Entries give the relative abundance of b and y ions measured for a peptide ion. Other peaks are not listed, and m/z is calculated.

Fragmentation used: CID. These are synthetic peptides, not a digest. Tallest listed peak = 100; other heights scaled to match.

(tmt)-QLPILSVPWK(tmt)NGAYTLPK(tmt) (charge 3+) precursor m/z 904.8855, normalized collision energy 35
358.229 29 b1
376.276 11 y1
471.313 34 b2
473.328 49 y2
568.366 3 b3
586.413 7 y3
681.450 11 b4
687.460 9 y4
725.445 18 y9²⁺
794.534 13 b5
811.016 8 b10²⁺
818.485 2 y10²⁺
850.524 13 y5
867.011 91 y11²⁺
868.037 26 b11²⁺
881.566 15 b6
916.545 6 y12²⁺
921.561 2 y6
932.066 14 b13²⁺
960.061 17 y13²⁺
978.582 8 y7
980.634 15 b7
1013.598 6 b14²⁺
1016.603 13 y14²⁺
1064.122 22 b15²⁺
1073.146 3 y15²⁺
1092.625 10 y8
1120.664 24 b16²⁺
1121.672 100 y16²⁺
1169.190 2 b17²⁺
1178.214 24 y17²⁺
1263.766 2 b9
1449.883 1 y9
1635.962 1 y10
1733.015 9 y11
1735.067 3 b11

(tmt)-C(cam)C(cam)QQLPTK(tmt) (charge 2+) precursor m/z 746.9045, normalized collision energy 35
376.276 28 y1
550.232 6 b2
574.376 100 y3
678.290 11 b3
687.460 28 y4
806.349 44 b4
815.519 6 y5
919.433 89 b5
1103.608 17 y7
1117.533 11 b7

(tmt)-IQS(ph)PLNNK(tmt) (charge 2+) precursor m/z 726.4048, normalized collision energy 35
343.254 8 b1
359.226 12 y4²⁺
376.276 16 y1
471.313 7 b2
490.319 9 y2
491.252 2 y6²⁺
555.281 1 y7²⁺
604.362 11 y3
638.311 17 b3
717.446 22 y4
814.498 100 y5
848.448 7 b5
962.491 5 b6
981.497 2 y6
1076.534 5 b7

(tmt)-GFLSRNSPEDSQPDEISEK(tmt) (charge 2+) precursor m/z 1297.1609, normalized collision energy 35
376.276 2 y1
505.318 1 y2
592.350 9 y3
666.841 2 b10²⁺
705.434 6 y4
774.386 2 b12²⁺
790.477 4 b5
834.477 26 y5
880.426 3 b14²⁺
904.520 2 b6
944.947 2 b15²⁺
980.477 2 y15²⁺
991.552 4 b7
1001.489 2 b16²⁺
1023.992 2 y16²⁺
1045.005 3 b17²⁺
1046.557 26 y7
1080.535 1 y17²⁺
1088.605 2 b8
1109.527 5 b18²⁺
1174.615 3 y8
1217.648 13 b9
1261.647 94 y9
1332.675 100 b10
1376.674 8 y10
1419.707 4 b11
1505.717 2 y11
1547.765 16 b12
1602.770 7 y12
1644.818 1 b13
1689.802 3 y13
1759.845 36 b14
1803.845 3 y14
1888.887 8 b15

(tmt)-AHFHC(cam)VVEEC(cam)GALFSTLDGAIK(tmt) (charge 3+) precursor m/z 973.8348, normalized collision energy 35
301.207 2 b1
361.700 3 b4²⁺
376.276 30 y1
423.268 1 y6²⁺
438.266 3 b2
441.716 4 b5²⁺
473.792 4 y7²⁺
489.360 27 y2
491.250 2 b6²⁺
517.308 3 y8²⁺
540.784 5 b7²⁺
560.397 11 y3
585.335 5 b3
590.842 2 y9²⁺
605.305 7 b8²⁺
617.418 35 y4
647.384 3 y10²⁺
669.827 14 b9²⁺
722.394 9 b4
732.445 58 y5
749.842 7 b10²⁺
778.353 24 b11²⁺
791.429 6 y13²⁺
813.871 100 b12²⁺
845.529 34 y6
855.950 5 y14²⁺
870.413 98 b13²⁺
882.424 7 b5
920.472 6 y15²⁺
943.948 49 b14²⁺
946.577 30 y7
981.493 7 b6
987.464 7 b15²⁺
1019.540 21 y17²⁺
1033.609 47 y8
1037.987 5 b16²⁺
1080.561 10 b7
1094.530 16 b17²⁺
1152.043 63 b18²⁺
1168.085 2 y19²⁺
1180.677 49 y9
1209.604 4 b8
1216.072 43 b20²⁺
1241.619 3 y20²⁺
1272.614 66 b21²⁺
1293.762 17 y10
1310.148 2 y21²⁺
1338.646 3 b9
1364.799 4 y11
1421.820 3 y12
1498.677 2 b10
1581.851 3 y13
1626.735 3 b12
1710.893 1 y14
1739.819 1 b13

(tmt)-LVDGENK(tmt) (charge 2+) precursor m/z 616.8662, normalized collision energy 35
343.254 21 b1
376.276 15 y1
442.323 17 b2
490.319 18 y2
557.350 100 b3
676.383 93 y4
743.414 15 b5
791.410 24 y5
857.457 6 b6
890.478 30 y6

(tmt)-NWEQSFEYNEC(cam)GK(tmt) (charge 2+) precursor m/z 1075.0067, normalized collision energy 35
344.213 24 b1
376.276 13 y1
433.297 13 y2
530.292 31 b2
593.328 47 y3
659.335 82 b3
722.370 24 y4
745.843 5 y10²⁺
787.394 58 b4
810.364 2 y11²⁺
836.413 59 y5
874.426 38 b5
903.404 4 y12²⁺
999.477 100 y6
1021.494 40 b6
1128.519 50 y7
1150.537 79 b7
1275.588 37 y8
1313.600 33 b8
1362.620 75 y9
1427.643 18 b9
1490.678 38 y10
1556.686 29 b10
1619.721 23 y11
1716.716 11 b11
1773.738 6 b12
1805.800 16 y12

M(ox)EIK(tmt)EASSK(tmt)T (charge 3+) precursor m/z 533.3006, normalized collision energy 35
277.085 11 b2
326.197 3 y4²⁺
374.217 29 b4²⁺
390.169 24 b3
426.237 3 y6²⁺
438.739 39 b5²⁺
474.257 87 b6²⁺
477.323 24 y2
517.773 58 b7²⁺
561.289 8 b8²⁺
564.355 45 y3
604.866 53 y7²⁺
651.387 100 y4
661.408 32 y8²⁺
722.425 29 y5
739.918 24 b9²⁺
851.467 8 y6